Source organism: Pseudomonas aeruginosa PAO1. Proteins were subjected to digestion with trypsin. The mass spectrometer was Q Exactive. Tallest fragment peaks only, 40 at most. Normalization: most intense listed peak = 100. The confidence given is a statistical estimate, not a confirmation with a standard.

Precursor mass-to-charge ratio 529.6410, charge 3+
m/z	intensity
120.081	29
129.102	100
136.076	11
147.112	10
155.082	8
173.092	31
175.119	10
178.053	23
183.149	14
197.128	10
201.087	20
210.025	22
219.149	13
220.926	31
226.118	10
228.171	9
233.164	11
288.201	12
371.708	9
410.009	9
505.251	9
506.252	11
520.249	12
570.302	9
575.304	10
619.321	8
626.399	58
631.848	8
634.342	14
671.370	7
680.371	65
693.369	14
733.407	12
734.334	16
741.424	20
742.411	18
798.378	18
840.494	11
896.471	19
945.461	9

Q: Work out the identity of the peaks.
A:
ion	m/z
y1	175.12
y6	626.40
y7	741.42
y8	840.49
y11++	575.30
y12++	631.85
y13++	680.37
b2	228.17
internal-PLGDH	520.25
internal-PLGDHV	619.32

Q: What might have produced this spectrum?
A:
#1 KVPLGDHVDPAVIAR (confident, 99%)

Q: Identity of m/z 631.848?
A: The ion observed at m/z 631.848 is y12++. It represents the last 12 residues (LGDHVDPAVIAR), charge 2+.

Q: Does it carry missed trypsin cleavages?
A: No cut occurred after K1, so the count is 1.

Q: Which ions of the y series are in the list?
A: y1, y6, y7, y8, y11, y12 and y13.